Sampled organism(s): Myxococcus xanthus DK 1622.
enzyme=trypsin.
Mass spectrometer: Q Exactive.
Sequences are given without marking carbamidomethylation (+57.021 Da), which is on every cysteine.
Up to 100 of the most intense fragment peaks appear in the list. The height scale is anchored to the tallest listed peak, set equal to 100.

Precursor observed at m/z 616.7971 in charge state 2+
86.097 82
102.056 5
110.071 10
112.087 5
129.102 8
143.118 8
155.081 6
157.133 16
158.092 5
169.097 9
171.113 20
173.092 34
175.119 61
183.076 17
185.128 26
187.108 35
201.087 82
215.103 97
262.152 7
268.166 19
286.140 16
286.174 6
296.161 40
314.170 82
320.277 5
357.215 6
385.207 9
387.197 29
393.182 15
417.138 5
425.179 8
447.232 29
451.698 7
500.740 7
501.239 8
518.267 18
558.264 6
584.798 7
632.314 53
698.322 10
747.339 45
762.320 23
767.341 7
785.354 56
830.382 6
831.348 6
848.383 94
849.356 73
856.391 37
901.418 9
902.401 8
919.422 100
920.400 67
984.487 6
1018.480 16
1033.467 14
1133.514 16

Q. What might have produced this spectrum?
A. VDVATDNAGQSR [99%]

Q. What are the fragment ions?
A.
  112.087 Imm-R-NH3
  143.118 internal VA-CO
  155.081 internal AT-H2O
  158.092 y1-NH3+
  171.113 internal VA
  173.092 internal AT
  175.119 y1+
  187.108 a2+
  215.103 b2+
  262.152 y2+
  286.140 internal DVA
  286.174 a3+
  296.161 b3-H2O+
  314.170 b3+
  357.215 a4+
  385.207 b4+
  447.232 y4+
  451.698 y9-NH3++
  500.740 y10-H2O++
  501.239 y5-NH3+
  518.267 y5+
  558.264 y11-H2O++
  632.314 y6+
  747.339 y7+
  830.382 y8-H2O+
  831.348 y8-NH3+
  848.383 y8+
  901.418 y9-H2O+
  902.401 y9-NH3+
  919.422 y9+
  1018.480 y10+
  1133.514 y11+
Likely co-fragmented peptide: EALASM[+15.9949]GGNPDR (2+, m/z 617.28): b2+ 201.087, y3+ 387.197, y7+ 762.320, y8+ 849.356, y10+ 1033.467